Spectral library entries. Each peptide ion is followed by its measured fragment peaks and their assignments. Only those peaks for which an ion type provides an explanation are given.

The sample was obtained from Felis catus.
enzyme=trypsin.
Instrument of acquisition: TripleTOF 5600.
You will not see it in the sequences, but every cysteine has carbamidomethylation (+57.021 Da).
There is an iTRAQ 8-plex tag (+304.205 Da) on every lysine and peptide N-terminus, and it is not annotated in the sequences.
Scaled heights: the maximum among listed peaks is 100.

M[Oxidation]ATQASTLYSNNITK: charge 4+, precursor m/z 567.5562
136.075, 79 = immonium Y / 305.211, 100 = cleaved tag / 451.320, 92 = y1 / 452.246, 55 = b1 / 523.291, 19 = b2 / 552.364, 77 = y2
606.324, 24 = b3-H2O / 624.333, 19 = b3 / 734.375, 18 = b4-H2O / 752.381, 25 = b4 / 1124.597, 24 = b8
Probability correct: 0.99

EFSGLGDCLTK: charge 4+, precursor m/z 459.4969
133.043, 24 = immonium C(cam) / 305.207, 38 = cleaved tag / 434.250, 100 = b1 / 451.312, 82 = y1 / 552.361, 37 = y2 / 553.322, 7 = a2
725.368, 39 = b4 / 895.465, 7 = b6
Probability correct: 0.99

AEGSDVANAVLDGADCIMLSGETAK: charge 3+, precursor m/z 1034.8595
376.251, 28 = b1 / 389.152, 16 = int(DCI) / 451.317, 100 = y1 / 505.300, 20 = b2 / 522.350, 52 = y2 / 623.408, 41 = y3
764.363, 70 = b5 / 809.478, 36 = y5 / 863.455, 50 = b6 / 896.511, 55 = y6 / 934.472, 95 = b7 / 1009.586, 29 = y7
1048.510, 54 = b8 / 1119.571, 73 = b9 / 1140.641, 41 = y8 / 1218.609, 47 = y21-H2O++ / 1218.637, 42 = b10 / 1331.726, 27 = b11
1446.739, 25 = b12
Probability correct: 0.99